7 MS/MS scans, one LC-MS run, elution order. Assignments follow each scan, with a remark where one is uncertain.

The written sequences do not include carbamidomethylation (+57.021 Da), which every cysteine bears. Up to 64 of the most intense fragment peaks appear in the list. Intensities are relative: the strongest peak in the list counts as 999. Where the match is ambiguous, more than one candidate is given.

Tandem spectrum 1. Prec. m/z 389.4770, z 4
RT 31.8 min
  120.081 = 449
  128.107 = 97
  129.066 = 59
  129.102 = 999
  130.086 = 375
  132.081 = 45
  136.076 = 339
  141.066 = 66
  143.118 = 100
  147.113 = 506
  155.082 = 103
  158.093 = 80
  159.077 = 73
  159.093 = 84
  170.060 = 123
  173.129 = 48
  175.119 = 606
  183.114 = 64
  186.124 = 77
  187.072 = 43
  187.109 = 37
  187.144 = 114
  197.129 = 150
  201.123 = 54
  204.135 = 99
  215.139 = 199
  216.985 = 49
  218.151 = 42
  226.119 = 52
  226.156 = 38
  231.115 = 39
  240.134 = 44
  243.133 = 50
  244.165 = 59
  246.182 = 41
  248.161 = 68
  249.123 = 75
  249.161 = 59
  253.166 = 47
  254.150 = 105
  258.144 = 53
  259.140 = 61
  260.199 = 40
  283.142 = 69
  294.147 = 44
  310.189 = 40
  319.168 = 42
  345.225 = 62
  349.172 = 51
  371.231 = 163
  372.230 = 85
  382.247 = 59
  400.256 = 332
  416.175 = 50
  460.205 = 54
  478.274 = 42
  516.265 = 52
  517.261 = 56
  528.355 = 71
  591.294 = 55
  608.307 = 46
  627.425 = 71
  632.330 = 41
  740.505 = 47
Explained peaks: y1-H2O (129.102), y1-NH3 (130.086), y1 (147.113), a2 (201.123), y2 (246.182), internal PGV (254.150), a3 (258.144), y4-H2O (382.247), y4 (400.256), y5 (528.355), y6 (627.425), y7 (740.505)
Sequence: LDGKDSAQIVKPGVK
Probability: 0.90
Mass error: +0.8 ppm | Explained intensity: 36% | Backbone bonds with an ion: 6 of 14 | From protein: ABC transporter, periplasmic substrate-binding protein (TDE_0386, Q73QQ7) | Location: 287-301

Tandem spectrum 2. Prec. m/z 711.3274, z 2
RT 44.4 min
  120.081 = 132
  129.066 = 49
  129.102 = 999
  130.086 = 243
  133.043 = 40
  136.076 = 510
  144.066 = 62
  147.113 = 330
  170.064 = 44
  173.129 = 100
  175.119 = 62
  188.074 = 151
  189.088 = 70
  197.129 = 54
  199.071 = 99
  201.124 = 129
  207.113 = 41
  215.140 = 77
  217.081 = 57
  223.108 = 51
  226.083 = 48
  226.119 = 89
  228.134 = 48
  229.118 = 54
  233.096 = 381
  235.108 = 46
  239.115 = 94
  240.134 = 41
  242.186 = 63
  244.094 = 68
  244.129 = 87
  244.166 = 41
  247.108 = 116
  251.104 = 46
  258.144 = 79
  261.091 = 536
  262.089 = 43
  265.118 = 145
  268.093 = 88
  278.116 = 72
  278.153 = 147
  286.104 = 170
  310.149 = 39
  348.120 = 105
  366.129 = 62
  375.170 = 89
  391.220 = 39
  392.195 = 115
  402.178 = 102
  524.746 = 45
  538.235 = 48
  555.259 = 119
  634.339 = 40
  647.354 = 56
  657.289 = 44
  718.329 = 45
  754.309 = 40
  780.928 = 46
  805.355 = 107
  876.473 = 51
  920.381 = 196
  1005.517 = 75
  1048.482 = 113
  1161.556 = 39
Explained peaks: y1-H2O (129.102), y1-NH3 (130.086), immonium Y (136.076), y1 (147.113), internal SY-CO (223.108), a2 (233.096), internal IK (242.186), internal KD (244.129), internal SY (251.104), b2 (261.091), internal YN (278.116), y2 (278.153), internal DSY-H2O (348.120), internal DSY (366.129), y3-NH3 (375.170), y3 (392.195), y8++ (524.746), y4-NH3 (538.235), y4 (555.259), y5 (718.329), y6 (805.355), y7 (920.381), y8 (1048.482), y9 (1161.556)
Sequence: MEIKDSYYNMK
Probability: 0.99
Mass error: +2.5 ppm | Explained intensity: 61% | Backbone bonds with an ion: 9 of 10 | From protein: Peptidase T (pepT, Q73P74) | Location: 308-318

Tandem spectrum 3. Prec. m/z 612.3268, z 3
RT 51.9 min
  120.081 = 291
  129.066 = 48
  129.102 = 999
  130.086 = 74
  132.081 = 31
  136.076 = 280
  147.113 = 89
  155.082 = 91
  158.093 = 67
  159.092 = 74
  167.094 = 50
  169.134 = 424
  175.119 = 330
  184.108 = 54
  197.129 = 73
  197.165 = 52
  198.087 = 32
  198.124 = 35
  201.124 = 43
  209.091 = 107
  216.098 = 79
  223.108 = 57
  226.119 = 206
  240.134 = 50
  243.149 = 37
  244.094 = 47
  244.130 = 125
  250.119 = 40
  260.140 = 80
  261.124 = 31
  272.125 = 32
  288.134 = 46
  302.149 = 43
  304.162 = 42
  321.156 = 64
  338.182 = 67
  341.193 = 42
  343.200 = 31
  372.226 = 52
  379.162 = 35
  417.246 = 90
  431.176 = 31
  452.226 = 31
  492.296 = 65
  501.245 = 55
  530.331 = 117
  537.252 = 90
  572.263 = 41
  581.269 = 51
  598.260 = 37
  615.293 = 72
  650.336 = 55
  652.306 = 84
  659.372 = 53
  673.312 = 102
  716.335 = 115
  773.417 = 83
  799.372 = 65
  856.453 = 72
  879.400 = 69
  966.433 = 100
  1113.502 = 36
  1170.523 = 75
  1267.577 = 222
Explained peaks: y1-H2O (129.102), y1-NH3 (130.086), y1 (147.113), immonium W (159.092), y5 (537.252), y6 (650.336)
Sequence: KITWNGELDKISSSEK
Probability: 0.60
Likely interfering peptide: GGTLHLNESQFAENYR (3+, m/z 612.63): y1 (175.119), b3 (216.098), y2 (338.182), y3 (452.226), y4 (581.269), y5 (652.306), y6 (799.372)

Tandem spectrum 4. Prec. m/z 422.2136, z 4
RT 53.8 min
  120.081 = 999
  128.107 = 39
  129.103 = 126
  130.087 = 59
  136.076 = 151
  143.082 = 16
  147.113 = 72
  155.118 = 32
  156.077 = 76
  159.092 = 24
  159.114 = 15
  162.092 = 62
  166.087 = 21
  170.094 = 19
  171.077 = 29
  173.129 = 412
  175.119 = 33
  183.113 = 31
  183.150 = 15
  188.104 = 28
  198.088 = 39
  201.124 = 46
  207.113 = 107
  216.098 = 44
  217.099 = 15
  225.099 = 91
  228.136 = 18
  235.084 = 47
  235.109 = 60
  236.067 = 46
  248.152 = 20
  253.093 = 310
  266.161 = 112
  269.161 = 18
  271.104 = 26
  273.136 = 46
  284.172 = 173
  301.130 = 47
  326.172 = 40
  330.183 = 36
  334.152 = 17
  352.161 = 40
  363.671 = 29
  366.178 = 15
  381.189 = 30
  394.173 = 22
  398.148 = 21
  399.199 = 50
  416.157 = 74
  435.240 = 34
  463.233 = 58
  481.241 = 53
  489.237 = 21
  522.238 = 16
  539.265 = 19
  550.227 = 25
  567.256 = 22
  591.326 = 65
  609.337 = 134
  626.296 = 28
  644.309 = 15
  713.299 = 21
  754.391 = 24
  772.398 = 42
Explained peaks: immonium F (120.081), y1-H2O (129.103), y1-NH3 (130.087), immonium Y (136.076), y1 (147.113), internal SI-CO (173.129), internal SI-H2O (183.113), internal NT-CO (188.104), internal NT-H2O (198.088), internal SI (201.124), a2 (207.113), internal NT (216.098), b2-H2O (217.099), internal DH-CO (225.099), internal IN (228.136), b2 (235.109), internal DH (253.093), y2-H2O (266.161), internal HY-CO (273.136), y2 (284.172), internal HY (301.130), internal PLD (326.172), b3-H2O (330.183), internal VDH (352.161), internal LDH (366.178), y3-H2O (381.189), y3 (399.199), internal DHY (416.157), internal PLDH (463.233), internal YPLD (489.237), y5-H2O (591.326), y5 (609.337), y6-H2O (754.391), y6 (772.398)
Sequence: FSINTVDHYPLDHK
Probability: 0.90
Mass error: +2.6 ppm | Explained intensity: 81% | Backbone bonds with an ion: 6 of 13 | From protein: Treponemal membrane protein, putative (TDE_2432, Q73JI6) | Location: 167-180

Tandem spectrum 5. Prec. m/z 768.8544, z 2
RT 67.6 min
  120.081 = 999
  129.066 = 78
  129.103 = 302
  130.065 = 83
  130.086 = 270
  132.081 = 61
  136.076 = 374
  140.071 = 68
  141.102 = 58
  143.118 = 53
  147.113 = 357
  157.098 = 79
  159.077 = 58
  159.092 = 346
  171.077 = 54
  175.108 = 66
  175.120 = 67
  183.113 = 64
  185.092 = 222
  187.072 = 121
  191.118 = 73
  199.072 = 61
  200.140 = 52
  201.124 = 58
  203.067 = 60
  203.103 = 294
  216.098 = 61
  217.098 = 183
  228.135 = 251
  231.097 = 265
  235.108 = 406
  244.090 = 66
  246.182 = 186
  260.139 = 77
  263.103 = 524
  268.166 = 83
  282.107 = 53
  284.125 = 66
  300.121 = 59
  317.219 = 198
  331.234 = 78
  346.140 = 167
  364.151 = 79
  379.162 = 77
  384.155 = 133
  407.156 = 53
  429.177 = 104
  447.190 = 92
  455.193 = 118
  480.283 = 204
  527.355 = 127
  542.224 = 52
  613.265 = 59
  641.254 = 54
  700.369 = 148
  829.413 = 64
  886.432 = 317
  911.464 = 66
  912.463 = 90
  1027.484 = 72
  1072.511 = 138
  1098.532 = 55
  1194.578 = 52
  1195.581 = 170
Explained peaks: immonium F (120.081), y1-H2O (129.103), y1-NH3 (130.086), immonium Y (136.076), y1 (147.113), internal GE-CO (159.077), immonium W (159.092), internal TT-CO (175.108), internal TT-H2O (185.092), internal GE (187.072), internal TT (203.103), a2 (235.108), y2 (246.182), b2 (263.103), y3 (317.219), b3-H2O (346.140), b3 (364.151), internal GYY (384.155), internal GEGY (407.156), b4-H2O (447.190), internal GYYA (455.193), y4 (480.283), y6 (700.369), y7 (829.413), y8 (886.432), y9 (1072.511)
Sequence: FDTTWGEGYYAVK
Probability: 0.99
Mass error: +0.6 ppm | Explained intensity: 66% | Backbone bonds with an ion: 10 of 12 | From protein: Uncharacterized protein (TDE_2708, Q73J68) | Location: 414-426

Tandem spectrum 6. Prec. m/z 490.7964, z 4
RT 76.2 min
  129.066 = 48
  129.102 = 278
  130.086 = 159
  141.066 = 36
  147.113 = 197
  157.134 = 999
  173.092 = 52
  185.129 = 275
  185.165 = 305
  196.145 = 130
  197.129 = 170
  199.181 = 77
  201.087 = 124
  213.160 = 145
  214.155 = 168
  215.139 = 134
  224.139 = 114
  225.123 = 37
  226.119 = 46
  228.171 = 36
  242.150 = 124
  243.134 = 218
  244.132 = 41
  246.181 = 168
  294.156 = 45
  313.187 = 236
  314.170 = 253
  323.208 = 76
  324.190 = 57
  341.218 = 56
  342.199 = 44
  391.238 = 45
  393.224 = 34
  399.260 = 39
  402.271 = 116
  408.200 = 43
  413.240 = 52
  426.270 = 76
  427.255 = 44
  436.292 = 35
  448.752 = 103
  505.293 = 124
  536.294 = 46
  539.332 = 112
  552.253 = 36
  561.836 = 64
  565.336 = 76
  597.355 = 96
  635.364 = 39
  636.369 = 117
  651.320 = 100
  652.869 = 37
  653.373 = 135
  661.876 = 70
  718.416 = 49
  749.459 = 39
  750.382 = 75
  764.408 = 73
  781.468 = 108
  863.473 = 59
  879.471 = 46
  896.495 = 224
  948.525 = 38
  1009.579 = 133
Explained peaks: y1-H2O (129.102), y1-NH3 (130.086), y1 (147.113), a2 (157.134), internal EA-CO (173.092), b2 (185.129), internal LV-CO (185.165), internal EA (201.087), internal LV (213.160), internal IQ-CO (214.155), internal LE-CO (215.139), internal LE-H2O (225.123), y2-H2O (228.171), internal IQ (242.150), internal LE (243.134), internal DK (244.132), y2 (246.181), internal HGV (294.156), b3 (313.187), internal LEA (314.170), internal QLV (341.218), y7++ (391.238), internal HGVV (393.224), y4 (402.271), internal NHGV (408.200), internal VLEA (413.240), b4 (426.270), internal LEAL (427.255), y8++ (448.752), y9++ (505.293), y5 (539.332), y10++ (561.836), y11++ (597.355), y12-H2O++ (652.869), y6 (653.373), y12++ (661.876), y13++ (718.416), b7-H2O (749.459), y7 (781.468), y8-NH3 (879.471), y8 (896.495), y9 (1009.579)
Sequence: AIQLVLEALIDKNHGVVK
Probability: 0.99
Mass error: +2.4 ppm | Explained intensity: 79% | Backbone bonds with an ion: 15 of 17 | From protein: Acetate kinase (ackA, Q73P66) | Location: 63-80

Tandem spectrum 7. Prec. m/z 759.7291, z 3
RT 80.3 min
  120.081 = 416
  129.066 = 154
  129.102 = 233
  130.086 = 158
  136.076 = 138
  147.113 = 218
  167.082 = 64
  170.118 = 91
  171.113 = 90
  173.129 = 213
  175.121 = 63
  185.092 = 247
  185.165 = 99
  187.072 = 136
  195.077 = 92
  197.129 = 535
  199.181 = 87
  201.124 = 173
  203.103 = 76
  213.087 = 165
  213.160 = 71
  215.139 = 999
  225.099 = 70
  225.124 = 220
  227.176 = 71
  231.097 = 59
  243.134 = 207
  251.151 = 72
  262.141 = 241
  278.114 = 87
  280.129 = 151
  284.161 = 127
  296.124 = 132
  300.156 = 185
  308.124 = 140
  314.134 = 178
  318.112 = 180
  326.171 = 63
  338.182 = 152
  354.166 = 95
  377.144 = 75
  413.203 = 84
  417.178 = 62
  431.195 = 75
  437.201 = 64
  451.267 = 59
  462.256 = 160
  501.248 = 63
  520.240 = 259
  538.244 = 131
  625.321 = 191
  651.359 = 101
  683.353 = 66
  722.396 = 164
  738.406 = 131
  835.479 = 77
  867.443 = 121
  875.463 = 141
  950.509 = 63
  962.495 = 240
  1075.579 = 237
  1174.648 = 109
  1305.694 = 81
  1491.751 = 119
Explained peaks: y1-H2O (129.102), y1-NH3 (130.086), immonium Y (136.076), y1 (147.113), a2 (215.139), b2-H2O (225.124), b2 (243.134), y2 (262.141), internal LGE (300.156), internal GEM (318.112), internal LSH (338.182), b3-H2O (354.166), internal GEMV (417.178), internal LGEM (431.195), internal LSHL (451.267), y4 (462.256), internal SHLY (501.248), y5 (625.321), y6 (738.406), y7 (875.463), y8 (962.495), y9 (1075.579), y10 (1174.648), y11 (1305.694), y13 (1491.751)
Sequence: EIETTVLGEMVLSHLYSIDK
Probability: 0.99
Mass error: +2.0 ppm | Explained intensity: 48% | Backbone bonds with an ion: 12 of 19 | From protein: Transcriptional repressor NrdR (nrdR, Q73N26) | Location: 104-123

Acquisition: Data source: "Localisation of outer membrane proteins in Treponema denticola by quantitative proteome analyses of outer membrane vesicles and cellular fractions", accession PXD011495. The biological material was derived from Treponema denticola ATCC 35405. The sample: strain: ATCC 35405. Digest: trypsin. The mass spectrometer used was Q Exactive, with HCD as the fragmentation method.